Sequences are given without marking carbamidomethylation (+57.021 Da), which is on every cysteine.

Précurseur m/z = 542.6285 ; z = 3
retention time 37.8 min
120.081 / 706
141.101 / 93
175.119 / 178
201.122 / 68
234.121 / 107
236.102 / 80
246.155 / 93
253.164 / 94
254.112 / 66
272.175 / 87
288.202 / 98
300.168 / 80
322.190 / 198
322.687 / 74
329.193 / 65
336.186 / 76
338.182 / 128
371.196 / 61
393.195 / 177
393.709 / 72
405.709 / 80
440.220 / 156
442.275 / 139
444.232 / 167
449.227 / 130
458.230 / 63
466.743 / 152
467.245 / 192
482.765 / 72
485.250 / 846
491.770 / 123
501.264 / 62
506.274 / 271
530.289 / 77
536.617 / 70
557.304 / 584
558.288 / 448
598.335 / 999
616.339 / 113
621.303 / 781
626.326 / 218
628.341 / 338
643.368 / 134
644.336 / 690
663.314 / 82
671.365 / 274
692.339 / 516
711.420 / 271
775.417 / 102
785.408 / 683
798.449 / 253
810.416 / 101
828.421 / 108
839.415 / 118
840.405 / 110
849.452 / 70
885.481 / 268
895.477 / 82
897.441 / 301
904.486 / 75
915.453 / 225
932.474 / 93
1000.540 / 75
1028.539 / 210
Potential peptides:
#1 LRASESPSSLIFYR (prob. 0.99)
Modifications: none
Mass error: +3.9 ppm
Intensity explained: 53%
Bond coverage: 9 of 13
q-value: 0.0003
Fragment matches:
* 120.081 = F immonium
* 175.119 = y1
* 201.122 = internal SL
* 253.164 = b2-NH3
* 338.182 = y2
* 371.196 = b7²⁺
* 405.709 = b8-H2O²⁺
* 449.227 = b9-H2O²⁺
* 458.230 = b9²⁺
* 467.245 = y3-H2O
* 482.765 = y8-H2O²⁺
* 485.250 = y3
* 491.770 = y8²⁺
* 557.304 = b5
* 598.335 = y4
* 616.339 = a6
* 626.326 = b6-H2O
* 644.336 = b6
* 711.420 = y5
* 798.449 = y6
* 810.416 = b8-H2O
* 828.421 = b8
* 885.481 = y7
* 897.441 = b9-H2O
* 915.453 = b9
* 1000.540 = a10
* 1028.539 = b10
Looks chimeric with: LRACGLNFADLM[Oxidation]AR, 3+, precursor 541.94. Ions: y2 246.155, y3 393.195, b4 501.264, y4 506.274, b5 558.288, y5 621.303, b6 671.365, y6 692.339, b7 785.408, y7 839.415, b8 932.474

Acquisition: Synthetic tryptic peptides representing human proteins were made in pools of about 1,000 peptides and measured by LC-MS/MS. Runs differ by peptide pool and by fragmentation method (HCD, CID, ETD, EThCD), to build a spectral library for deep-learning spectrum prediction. Experimental condition: run type: standard; material: synthetic tryptic peptide pool. Recorded with HCD fragmentation (instrument: Orbitrap Fusion ETD). Origin: chemical peptide synthesis.